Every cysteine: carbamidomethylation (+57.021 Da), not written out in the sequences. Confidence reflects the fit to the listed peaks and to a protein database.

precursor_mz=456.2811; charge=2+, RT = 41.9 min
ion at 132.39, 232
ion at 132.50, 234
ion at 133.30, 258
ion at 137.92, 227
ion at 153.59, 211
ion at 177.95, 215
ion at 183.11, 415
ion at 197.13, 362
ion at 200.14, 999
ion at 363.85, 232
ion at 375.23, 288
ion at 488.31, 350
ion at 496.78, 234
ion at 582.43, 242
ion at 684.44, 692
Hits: {"NLPVLIDK": "probable, 90%"}
Elemental formula: C42H74N10O12
Monoisotopic mass: 910.5488 Da
Explained intensity: 52%
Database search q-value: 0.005
Precursor neutral mass: 910.548 Da
Order not fixed by the main ion series: N1-L2, P3-V4, I6-K8
Interpreted peaks: 197.13: internal PV, 200.14: a2, 375.23: y3, 488.31: y4, 684.44: y6

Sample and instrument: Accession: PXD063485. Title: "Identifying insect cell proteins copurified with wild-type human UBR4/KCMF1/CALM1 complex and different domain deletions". Organism: Trichoplusia ni. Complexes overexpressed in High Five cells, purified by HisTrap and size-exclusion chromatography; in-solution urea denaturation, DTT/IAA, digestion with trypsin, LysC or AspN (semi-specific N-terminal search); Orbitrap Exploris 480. Conditions of this sample: strain: High Five cells; material: purified recombinant human UBR4/KCMF1/CALM1 complex with copurified insect proteins; extract: HisTrap affinity and size-exclusion purification. Proteins were subjected to digestion with trypsin. Instrument: Orbitrap Exploris 480; fragmentation: HCD.